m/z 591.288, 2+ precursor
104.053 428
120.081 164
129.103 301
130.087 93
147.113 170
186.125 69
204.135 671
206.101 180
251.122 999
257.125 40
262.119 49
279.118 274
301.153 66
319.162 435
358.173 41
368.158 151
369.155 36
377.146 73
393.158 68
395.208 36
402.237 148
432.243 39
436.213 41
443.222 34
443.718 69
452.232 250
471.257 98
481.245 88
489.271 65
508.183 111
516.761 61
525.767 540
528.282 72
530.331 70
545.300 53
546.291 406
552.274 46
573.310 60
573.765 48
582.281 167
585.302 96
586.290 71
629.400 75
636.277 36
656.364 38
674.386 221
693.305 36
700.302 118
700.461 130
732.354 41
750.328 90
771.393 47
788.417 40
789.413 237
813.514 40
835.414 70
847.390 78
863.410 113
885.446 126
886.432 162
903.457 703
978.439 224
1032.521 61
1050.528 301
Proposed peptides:
#1 MFNDKGGIN[Deamidated]GK, 0.99
Chemical formula: C50H80N14O17S
Calculated mass: 1180.5547 Da
Intensity explained: 81%
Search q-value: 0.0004
Source protein: High-affinity branched chain amino acid ABC transporter, periplasmic branched chain amino acid-binding protein (DVU_0547, Q72EN0)
Taxon: Nitratidesulfovibrio vulgaris
Measured neutral mass: 1180.561 Da
Stretches of unproven order: none
Marked peaks:
mz,ion
147.113,y1
204.135,y2
319.162,y3
432.243,y4
489.271,y5
546.291,y6
674.386,y7
789.413,y8
395.208,y8++
903.457,y9
452.232,y9++
1050.528,y10
525.767,y10++
279.118,b2
393.158,b3
508.183,b4
693.305,b6
750.328,b7
863.410,b8
978.439,b9
129.103,y1-H2O
130.087,y1-NH3
186.125,y2-H2O
301.153,y3-H2O
885.446,y9-H2O
886.432,y9-NH3
443.222,y9-H2O++
443.718,y9-NH3++
1032.521,y10-H2O
516.761,y10-H2O++
251.122,a2
835.414,a8
582.281,prec-H2O++
262.119,FN internal
358.173,NDK internal
377.146,FND internal
104.053,M immonium
120.081,F immonium

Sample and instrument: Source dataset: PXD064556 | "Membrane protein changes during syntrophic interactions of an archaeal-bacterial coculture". Species listed for the study: Nitratidesulfovibrio vulgaris str. Hildenborough and Methanococcus maripaludis S2. The sample: material: whole cells; medium: CCMA medium, anaerobic, 37 °C; time: stationary phase. The protease used was trypsin. MS2 spectra: HCD, acquired on Orbitrap Exploris 480.